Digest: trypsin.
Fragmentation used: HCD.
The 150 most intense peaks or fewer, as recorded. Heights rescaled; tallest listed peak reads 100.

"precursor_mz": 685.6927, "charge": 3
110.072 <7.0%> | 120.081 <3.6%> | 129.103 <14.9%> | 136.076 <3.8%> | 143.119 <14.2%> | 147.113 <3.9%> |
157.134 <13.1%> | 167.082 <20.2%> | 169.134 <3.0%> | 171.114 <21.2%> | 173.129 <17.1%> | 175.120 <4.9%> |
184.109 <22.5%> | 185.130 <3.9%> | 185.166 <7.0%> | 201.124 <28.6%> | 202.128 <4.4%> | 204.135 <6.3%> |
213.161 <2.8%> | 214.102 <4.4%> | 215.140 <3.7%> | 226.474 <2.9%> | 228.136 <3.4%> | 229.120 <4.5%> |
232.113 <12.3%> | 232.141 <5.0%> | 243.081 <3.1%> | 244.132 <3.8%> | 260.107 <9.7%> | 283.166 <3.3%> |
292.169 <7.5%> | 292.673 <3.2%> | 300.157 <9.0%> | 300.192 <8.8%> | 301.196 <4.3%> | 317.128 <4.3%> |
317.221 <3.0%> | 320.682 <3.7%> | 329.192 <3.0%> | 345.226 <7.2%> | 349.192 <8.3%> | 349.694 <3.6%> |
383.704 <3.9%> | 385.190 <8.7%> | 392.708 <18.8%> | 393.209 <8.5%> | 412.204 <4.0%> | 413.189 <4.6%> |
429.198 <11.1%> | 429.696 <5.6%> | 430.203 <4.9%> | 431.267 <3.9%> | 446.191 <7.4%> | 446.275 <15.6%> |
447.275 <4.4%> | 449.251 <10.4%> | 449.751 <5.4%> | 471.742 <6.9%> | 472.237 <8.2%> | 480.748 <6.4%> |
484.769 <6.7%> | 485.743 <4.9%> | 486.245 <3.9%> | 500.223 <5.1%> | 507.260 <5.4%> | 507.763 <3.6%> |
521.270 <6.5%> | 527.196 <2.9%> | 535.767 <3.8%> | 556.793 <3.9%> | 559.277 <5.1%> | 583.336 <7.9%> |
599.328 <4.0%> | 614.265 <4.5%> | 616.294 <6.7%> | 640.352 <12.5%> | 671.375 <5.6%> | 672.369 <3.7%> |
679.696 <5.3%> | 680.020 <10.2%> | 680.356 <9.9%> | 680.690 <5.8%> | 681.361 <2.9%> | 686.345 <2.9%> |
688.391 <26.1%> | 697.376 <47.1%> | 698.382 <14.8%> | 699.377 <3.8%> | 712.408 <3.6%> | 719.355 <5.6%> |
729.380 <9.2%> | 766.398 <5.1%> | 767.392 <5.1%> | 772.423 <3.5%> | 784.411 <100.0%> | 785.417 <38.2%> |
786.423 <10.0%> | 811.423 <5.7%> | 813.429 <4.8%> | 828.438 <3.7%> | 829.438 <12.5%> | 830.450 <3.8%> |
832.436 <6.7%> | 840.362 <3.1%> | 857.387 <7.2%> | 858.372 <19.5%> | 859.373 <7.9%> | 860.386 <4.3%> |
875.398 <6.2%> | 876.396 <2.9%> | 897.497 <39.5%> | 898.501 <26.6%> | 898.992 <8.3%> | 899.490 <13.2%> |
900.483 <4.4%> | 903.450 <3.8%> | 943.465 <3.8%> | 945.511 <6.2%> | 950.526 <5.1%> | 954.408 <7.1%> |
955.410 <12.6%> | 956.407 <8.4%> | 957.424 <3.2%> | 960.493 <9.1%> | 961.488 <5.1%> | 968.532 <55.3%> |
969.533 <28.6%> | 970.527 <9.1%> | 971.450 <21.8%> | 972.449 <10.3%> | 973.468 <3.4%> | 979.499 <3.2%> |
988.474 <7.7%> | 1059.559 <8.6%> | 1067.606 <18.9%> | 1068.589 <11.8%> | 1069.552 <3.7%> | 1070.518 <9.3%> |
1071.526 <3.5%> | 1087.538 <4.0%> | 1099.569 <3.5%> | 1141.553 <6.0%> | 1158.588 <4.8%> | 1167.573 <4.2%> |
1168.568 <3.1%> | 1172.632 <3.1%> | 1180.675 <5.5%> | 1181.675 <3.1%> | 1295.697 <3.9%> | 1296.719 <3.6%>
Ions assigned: 175.120 -> y1 | 232.141 -> y2 | 345.226 -> y3 | 446.275 -> y4 | 583.336 -> y5 | 292.169 -> y5 2+ | 640.352 -> y6 | 320.682 -> y6 2+ | 697.376 -> y7 | 349.192 -> y7 2+ | 784.411 -> y8 | 392.708 -> y8 2+ | 897.497 -> y9 | 449.251 -> y9 2+ | 968.532 -> y10 | 484.769 -> y10 2+ | 1067.606 -> y11 | 1180.675 -> y12 | 1295.697 -> y13 | 712.408 -> y14 2+ | 813.429 -> y16 2+ | 599.328 -> y18 3+ | 260.107 -> b2 | 317.128 -> b3 | 875.398 -> b8 | 988.474 -> b9 | 1087.538 -> b10 | 1158.588 -> b11 | 283.166 -> y5-H2O 2+ | 766.398 -> y8-H2O | 767.392 -> y8-NH3 | 383.704 -> y8-H2O 2+ | 950.526 -> y10-H2O | 243.081 -> b2-NH3 | 412.204 -> b4-H2O | 413.189 -> b4-NH3 | 500.223 -> b5-NH3 | 614.265 -> b6-H2O | 857.387 -> b8-H2O | 858.372 -> b8-NH3 | 429.198 -> b8-H2O 2+ | 971.450 -> b9-NH3 | 485.743 -> b9-H2O 2+ | 1069.552 -> b10-H2O | 1070.518 -> b10-NH3 | 535.767 -> b10-NH3 2+ | 1141.553 -> b11-NH3 | 232.113 -> a2 | 1059.559 -> a10 | 679.696 -> prec-H2O 3+ | 680.020 -> prec-NH3 3+ | 143.119 -> int(GL-CO) | 157.134 -> int(AL-CO) | 171.114 -> int(GL) | 173.129 -> int(LS-CO) | 185.130 -> int(AL) | 185.166 -> int(IV-CO) | 201.124 -> int(LS) | 213.161 -> int(IV) | 215.140 -> int(TL) | 229.120 -> int(DI) | 244.132 -> int(DK) | 446.191 -> int(SDKD) | 110.072 -> immonium H | 202.128 -> int(LS) 13C | 292.673 -> y5 2+ 13C | 349.694 -> y7 2+ 13C | 393.209 -> y8 2+ 13C | 429.696 -> b8-H2O 2+ 13C | 447.275 -> y4 13C | 449.751 -> y9 2+ 13C | 486.245 -> b9-H2O 2+ 13C | 680.356 -> prec-NH3 3+ 13C | 680.690 -> prec-NH3 3+ 13C2 | 698.382 -> y7 13C | 785.417 -> y8 13C | 786.423 -> y8 13C2 | 859.373 -> b8-NH3 13C | 876.396 -> b8 13C | 898.501 -> y9 13C | 969.533 -> y10 13C | 972.449 -> b9-NH3 13C | 1071.526 -> b10-NH3 13C | 1181.675 -> y12 13C
Suggested sequence: QMGLSDKDIVALSGGHTLGR
Assignment confidence: 99%
Alternatives: none
PTMs: none; Calculated monoisotopic mass: 2054.0579 Da; Backbone bonds with an ion: 17 of 19; Precursor neutral mass: 2054.056 Da; Residues the ladder does not order: Q1-M2, S5-D6